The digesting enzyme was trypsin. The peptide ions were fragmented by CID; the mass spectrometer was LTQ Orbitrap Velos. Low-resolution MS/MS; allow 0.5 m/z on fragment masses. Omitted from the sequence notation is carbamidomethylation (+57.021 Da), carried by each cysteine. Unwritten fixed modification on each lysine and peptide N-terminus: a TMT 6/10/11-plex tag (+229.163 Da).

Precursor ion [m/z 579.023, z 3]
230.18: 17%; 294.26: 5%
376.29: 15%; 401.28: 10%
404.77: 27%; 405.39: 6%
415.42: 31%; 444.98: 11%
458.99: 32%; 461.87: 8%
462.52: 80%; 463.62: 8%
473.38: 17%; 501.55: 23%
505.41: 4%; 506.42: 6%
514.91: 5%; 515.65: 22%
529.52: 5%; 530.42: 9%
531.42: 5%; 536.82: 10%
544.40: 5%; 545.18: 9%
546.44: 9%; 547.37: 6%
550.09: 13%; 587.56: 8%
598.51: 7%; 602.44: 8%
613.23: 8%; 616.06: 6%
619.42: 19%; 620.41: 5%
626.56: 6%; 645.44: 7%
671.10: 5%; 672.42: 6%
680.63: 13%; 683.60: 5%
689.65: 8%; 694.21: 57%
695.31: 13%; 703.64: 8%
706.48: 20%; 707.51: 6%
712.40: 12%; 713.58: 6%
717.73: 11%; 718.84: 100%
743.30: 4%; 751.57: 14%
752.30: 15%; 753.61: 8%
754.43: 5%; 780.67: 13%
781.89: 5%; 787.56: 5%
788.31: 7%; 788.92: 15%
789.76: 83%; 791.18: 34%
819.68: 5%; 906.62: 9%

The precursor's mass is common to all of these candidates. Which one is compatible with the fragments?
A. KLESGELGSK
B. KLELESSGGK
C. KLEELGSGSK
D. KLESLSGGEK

D - KLESLSGGEK. Matched ions (b and y): 9 for A, 7 for B, 8 for C and 13 for D.

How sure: secure, 99%
Peak annotations: [(294.26, "b_1++"), (376.29, "y_1"), (415.42, "b_3++"), (444.98, "y_7-H2O++"), (458.99, "b_4++"), (505.41, "y_2"), (515.65, "b_5++"), (544.40, "y_3-H2O"), (550.09, "b_6-H2O++"), (587.56, "b_1 or b_7++"), (602.44, "y_4-NH3"), (616.06, "b_8++"), (619.42, "y_4"), (620.41, "y_4 iso1"), (680.63, "b_9++"), (683.60, "b_2-NH3"), (706.48, "y_5"), (707.51, "y_5 iso1"), (819.68, "y_6"), (906.62, "y_7")]